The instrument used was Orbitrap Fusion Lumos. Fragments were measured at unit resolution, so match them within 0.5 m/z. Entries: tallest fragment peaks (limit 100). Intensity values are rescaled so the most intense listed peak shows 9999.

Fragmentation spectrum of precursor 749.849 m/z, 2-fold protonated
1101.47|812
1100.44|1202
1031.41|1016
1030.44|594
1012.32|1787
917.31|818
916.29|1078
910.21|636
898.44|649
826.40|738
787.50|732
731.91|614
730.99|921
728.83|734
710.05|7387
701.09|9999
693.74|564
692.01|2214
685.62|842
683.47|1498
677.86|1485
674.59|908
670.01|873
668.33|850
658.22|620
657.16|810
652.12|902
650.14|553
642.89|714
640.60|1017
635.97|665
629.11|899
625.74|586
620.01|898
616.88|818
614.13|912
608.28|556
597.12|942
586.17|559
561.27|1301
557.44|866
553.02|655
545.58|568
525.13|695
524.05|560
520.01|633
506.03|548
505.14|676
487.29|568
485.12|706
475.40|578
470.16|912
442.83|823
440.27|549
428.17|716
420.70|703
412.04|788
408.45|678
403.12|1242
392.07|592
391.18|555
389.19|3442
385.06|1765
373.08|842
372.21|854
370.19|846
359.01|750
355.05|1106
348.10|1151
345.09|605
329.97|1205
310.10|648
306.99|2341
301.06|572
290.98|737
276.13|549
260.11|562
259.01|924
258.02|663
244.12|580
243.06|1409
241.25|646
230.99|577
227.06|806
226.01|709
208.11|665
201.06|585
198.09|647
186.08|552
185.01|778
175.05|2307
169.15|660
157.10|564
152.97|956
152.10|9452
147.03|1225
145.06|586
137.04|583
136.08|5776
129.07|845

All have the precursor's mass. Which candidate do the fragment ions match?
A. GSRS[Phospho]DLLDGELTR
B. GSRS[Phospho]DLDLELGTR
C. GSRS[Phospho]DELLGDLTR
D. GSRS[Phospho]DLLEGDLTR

C, peptide GSRS[Phospho]DELLGDLTR. Count the b and y ions that match: 8 for A, 8 for B, 12 for C and 10 for D.

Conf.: 95%
Assignments:
ion	m/z
b2+	145.06
y1-H2O+	157.10
y1+	175.05
y2-H2O+	258.02
y2+	276.13
b3+	301.06
b4-H3PO4+	370.19
y3-NH3+	372.21
y3+	389.19
b8-H3PO4++	420.70
b5-H3PO4+	485.12
y4-NH3+	487.29
y5+	561.27
b6-H3PO4+	614.13
y11++	677.86
prec-H3PO4++	701.09
y7+	787.50
y8-H2O+	898.44
b10-H3PO4+	1012.32
y9+	1031.41
y10-H3PO4+	1100.44
y10-H3PO4+ isotope	1101.47